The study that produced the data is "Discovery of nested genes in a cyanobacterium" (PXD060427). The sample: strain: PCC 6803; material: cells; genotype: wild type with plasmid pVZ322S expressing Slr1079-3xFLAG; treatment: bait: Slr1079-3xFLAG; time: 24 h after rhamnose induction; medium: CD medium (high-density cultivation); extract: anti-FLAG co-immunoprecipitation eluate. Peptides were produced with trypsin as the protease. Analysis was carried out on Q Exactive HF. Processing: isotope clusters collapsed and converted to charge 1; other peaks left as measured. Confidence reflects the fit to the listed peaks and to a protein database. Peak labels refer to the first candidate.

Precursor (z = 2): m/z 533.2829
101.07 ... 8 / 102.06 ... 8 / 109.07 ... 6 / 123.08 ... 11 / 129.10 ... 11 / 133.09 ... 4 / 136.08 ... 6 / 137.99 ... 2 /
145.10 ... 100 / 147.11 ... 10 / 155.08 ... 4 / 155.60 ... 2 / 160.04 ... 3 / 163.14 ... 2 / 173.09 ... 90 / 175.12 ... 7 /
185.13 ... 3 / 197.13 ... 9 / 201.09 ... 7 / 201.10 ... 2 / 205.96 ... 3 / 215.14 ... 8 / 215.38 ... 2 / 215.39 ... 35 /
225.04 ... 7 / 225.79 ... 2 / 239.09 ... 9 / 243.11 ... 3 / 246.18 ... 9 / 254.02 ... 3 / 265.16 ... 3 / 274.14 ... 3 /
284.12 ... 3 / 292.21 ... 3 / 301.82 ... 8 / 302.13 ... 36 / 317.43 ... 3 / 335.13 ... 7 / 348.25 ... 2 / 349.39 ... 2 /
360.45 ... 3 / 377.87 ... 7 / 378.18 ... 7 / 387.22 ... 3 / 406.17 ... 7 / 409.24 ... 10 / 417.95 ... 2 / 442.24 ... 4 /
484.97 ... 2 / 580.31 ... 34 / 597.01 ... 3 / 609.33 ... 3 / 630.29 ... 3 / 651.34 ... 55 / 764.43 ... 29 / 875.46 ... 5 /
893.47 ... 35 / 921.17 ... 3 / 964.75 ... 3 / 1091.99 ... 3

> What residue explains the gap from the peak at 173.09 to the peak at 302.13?
The residue mass of glutamate (E) is 129.04, which matches the gap of 129.04.

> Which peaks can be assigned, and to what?
102.06 is imm. E; 129.10 is y1-H2O; 136.08 is imm. Y; 145.10 is a2; 147.11 is y1; 155.08 is b2-H2O; 173.09 is b2; 185.13 is int IA; 201.09 is int AE; 243.11 is int AGN; 246.18 is y2; 274.14 is a3; 284.12 is b3-H2O; 302.13 is b3; 335.13 is int GNY; 406.17 is int AGNY; 409.24 is y3; 580.31 is y5; 651.34 is y6; 764.43 is y7; 875.46 is y8-H2O; 893.47 is y8

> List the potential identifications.
TAEIAGNYVK
ID confidence: high, 99%